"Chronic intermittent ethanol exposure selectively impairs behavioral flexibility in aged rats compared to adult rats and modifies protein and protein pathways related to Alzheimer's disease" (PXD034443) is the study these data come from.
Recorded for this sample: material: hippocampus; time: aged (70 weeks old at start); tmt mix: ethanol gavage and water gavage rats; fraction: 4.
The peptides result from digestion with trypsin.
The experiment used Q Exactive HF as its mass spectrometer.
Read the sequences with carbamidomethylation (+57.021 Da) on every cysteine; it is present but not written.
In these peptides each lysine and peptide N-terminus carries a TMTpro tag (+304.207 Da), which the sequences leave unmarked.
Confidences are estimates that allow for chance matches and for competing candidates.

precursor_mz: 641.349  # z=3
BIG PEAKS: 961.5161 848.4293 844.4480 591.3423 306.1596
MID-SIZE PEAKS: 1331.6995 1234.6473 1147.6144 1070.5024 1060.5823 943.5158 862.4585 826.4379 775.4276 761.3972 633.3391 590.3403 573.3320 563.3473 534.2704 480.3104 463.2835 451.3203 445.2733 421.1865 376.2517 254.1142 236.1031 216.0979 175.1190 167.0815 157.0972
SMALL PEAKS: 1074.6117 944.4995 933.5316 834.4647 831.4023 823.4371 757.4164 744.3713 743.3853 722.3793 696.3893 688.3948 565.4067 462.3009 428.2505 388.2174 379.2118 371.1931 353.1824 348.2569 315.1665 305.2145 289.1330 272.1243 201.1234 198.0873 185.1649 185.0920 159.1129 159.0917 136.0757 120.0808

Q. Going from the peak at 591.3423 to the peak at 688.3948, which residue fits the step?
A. Taking the difference yields 97.0525, in agreement with proline (P), residue mass 97.0528.

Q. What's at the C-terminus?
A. R, arginine.

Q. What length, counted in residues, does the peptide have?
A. Residues: 15.

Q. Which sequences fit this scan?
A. ASQPSSVISQVIDMR (0.99)

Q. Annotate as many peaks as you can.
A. internal PS-CO 157.0972; internal PS-H2O 167.0815; y1 175.1190; internal PS 185.0920; internal SQ-H2O 198.0873; internal IS 201.1234; internal SQ 216.0979; internal PSS-H2O 254.1142; internal PSS 272.1243; y2-NH3 289.1330; intact tag 305.2145; y2 306.1596; internal SQV 315.1665; a1 348.2569; internal PSSV 371.1931; b1 376.2517; y3 421.1865; internal VISQ 428.2505; b2-H2O 445.2733; b2 463.2835; y4 534.2704; a3 563.3473; b3-H2O 573.3320; b3 591.3423; y5 633.3391; b4 688.3948; y6-H2O 743.3853; y6-NH3 744.3713; b5-H2O 757.4164; y6 761.3972; b5 775.4276; y7-NH3 831.4023; a6 834.4647; b6-H2O 844.4480; y7 848.4293; b6 862.4585; b7-H2O 943.5158; b7-NH3 944.4995; precursor++ 961.5161; y9 1060.5823; b8 1074.6117; y10 1147.6144; y11 1234.6473; y12 1331.6995

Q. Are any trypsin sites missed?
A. Zero missed sites.